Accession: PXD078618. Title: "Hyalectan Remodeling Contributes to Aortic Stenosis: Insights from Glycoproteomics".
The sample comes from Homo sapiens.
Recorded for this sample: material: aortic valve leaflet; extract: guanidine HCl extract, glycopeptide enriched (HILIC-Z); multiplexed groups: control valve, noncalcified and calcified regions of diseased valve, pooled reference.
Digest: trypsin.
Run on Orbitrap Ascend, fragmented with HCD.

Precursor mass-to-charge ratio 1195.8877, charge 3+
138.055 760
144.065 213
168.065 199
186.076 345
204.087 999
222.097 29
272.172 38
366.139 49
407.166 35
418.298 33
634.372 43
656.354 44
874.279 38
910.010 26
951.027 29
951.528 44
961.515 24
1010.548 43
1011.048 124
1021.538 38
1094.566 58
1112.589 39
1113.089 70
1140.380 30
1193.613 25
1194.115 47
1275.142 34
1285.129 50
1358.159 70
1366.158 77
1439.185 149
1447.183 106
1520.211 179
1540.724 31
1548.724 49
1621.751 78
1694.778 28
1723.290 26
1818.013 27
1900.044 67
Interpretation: unidentified
Observed mass: 3584.641 Da